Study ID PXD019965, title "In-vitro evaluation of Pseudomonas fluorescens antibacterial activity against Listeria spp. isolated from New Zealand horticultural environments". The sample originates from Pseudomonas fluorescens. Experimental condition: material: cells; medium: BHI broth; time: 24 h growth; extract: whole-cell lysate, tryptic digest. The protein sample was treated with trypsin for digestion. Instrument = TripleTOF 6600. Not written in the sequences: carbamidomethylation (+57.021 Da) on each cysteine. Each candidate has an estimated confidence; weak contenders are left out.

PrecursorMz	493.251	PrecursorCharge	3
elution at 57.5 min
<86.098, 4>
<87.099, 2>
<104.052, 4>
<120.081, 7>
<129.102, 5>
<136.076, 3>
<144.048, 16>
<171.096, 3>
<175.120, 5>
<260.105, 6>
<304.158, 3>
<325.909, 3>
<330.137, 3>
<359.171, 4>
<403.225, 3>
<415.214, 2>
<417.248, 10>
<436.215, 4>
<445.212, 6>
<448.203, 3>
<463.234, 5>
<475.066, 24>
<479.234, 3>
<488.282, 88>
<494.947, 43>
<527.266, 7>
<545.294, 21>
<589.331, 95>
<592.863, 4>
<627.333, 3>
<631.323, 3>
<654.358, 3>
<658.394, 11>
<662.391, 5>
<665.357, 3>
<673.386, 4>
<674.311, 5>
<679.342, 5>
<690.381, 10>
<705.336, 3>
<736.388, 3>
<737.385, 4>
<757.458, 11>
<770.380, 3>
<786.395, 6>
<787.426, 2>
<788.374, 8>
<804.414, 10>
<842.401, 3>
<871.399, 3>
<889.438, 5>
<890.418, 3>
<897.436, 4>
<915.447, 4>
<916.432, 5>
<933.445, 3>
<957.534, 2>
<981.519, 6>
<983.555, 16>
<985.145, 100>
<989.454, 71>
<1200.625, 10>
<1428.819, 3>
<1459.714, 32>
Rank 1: MQVSVENTTALER
Confidence: 50%
Next best: MQVSVENTTAIER (confidence 50%)
Precursor neutral mass: 1476.731 Da
Annotated peaks (first sequence):
- 86.10: imm. L/I
- 104.05: imm. M
- 175.12: y1
- 260.11: b2
- 304.16: y2
- 359.17: b3
- 417.25: y3
- 488.28: y4
- 527.27: b5-H2O
- 589.33: y5
- 674.31: b6
- 690.38: y6
- 788.37: b7
- 804.41: y7
- 871.40: b8-H2O
- 915.45: y8-H2O
- 916.43: y8-NH3
- 1200.63: y11-H2O